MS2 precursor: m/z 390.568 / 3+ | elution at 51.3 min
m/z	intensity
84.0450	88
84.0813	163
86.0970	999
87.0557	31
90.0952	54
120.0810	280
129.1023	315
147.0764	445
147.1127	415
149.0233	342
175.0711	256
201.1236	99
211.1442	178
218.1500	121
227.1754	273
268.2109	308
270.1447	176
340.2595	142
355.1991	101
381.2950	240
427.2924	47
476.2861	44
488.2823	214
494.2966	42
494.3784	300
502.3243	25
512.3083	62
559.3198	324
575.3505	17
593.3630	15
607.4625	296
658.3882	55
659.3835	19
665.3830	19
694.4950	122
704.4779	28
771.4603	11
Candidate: LSTPLVAVGNAK
How sure: very strong
Modified residues: none
Elemental formula: C52H92N14O16
Calculated monoisotopic mass: 1168.6816 Da
Explained intensity: 43%
Source protein: CLIP-associating protein 2 (Clasp2, Q8BRT1)
Location: 435-446
Observed mass: 1168.682 Da
Fragment matches: immonium L/I (86.0970) | y1 (147.1127) | y6 (559.3198) | y1-H2O (129.1023) | y5 (488.2823) | immonium K-NH3 (84.0813) | y2 (218.1500) | b2 (201.1236) | b5 (512.3083) | y7 (658.3882) | y10-H2O²⁺ (476.2861) | b5-H2O (494.2966) | immonium N (87.0557) | b6-H2O (593.3630)

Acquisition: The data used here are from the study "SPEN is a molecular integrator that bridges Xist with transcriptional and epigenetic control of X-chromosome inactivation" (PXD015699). Organism: Mus musculus. Sample conditions: material: nuclear extract; extract: GFP-trap immunoprecipitate. The proteins underwent trypsin digestion. The measurements used Q Exactive HF-X as the mass spectrometer and HCD for fragmentation.